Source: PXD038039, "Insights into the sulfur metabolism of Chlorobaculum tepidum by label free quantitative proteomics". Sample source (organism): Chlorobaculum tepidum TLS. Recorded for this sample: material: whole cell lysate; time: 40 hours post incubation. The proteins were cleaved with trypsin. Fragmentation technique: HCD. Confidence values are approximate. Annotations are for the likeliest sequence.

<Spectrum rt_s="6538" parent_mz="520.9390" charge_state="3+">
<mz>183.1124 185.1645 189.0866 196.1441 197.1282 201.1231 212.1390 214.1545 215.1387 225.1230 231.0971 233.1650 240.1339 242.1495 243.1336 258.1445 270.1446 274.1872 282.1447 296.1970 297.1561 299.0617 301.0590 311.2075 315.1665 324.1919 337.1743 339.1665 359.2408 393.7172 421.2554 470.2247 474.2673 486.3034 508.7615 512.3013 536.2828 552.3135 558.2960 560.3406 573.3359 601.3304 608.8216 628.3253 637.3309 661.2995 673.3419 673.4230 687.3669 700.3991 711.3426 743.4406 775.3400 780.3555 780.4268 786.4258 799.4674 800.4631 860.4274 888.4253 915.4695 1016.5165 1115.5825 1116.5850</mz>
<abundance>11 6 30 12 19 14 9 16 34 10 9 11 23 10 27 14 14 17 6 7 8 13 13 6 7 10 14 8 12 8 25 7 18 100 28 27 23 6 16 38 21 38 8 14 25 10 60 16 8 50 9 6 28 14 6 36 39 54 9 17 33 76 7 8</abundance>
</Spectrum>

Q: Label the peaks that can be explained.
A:
ion	m/z
y2	274.1872
y3	421.2554
y4	536.2828
y5	673.3419
y5++	337.1743
y6	786.4258
y6++	393.7172
y7	915.4695
y8	1016.5165
y8++	508.7615
y9	1115.5825
y9++	558.2960
y10++	608.8216
y11++	637.3309
b2	189.0866
b3-H2O	270.1446
b7-H2O	628.3253
int(TVG-H2O)	240.1339
int(TVG)	258.1445
y9 isotope	1116.5850

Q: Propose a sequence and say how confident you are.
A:
1. STVGTVTEIHDFVR - 99%
Apparently also in the isolation window: ELVVDPLTR (2+), giving b2 243.1336, y4 486.3034, y5 601.3304, y6 700.3991, y7 799.4674